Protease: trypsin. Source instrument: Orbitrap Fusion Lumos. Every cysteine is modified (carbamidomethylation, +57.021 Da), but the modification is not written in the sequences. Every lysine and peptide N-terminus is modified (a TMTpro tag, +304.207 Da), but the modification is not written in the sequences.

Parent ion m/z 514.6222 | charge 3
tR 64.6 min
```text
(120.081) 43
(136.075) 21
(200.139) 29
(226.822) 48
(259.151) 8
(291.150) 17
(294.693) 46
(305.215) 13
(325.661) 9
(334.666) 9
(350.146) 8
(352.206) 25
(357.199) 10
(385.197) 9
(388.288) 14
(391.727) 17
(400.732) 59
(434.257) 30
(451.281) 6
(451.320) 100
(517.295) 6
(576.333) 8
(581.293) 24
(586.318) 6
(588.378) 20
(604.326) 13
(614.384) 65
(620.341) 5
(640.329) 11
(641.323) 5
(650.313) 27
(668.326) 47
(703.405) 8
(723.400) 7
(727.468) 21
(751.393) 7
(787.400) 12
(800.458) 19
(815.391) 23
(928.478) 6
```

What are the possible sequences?
  EM[Oxidation]SFLYK, high, 99%

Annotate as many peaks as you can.
451.320 (y1) | 614.384 (y2) | 727.468 (y3) | 434.257 (b1) | 581.293 (b2) | 668.326 (b3) | 815.391 (b4) | 928.478 (b5) | 517.295 (b2-CH4SO) | 604.326 (b3-CH4SO) | 650.313 (b3-H2O) | 751.393 (b4-CH4SO) | 640.329 (a3) | 787.400 (a4) | 120.081 (F immonium) | 136.075 (Y immonium) | 305.215 (cleaved tag)

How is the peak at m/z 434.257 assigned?
The identity of the m/z 434.257 peak is b1: the first residue (E), charge 1+.

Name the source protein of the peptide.
Elongation factor P (efp, Q6MKB4), residues 69 to 75.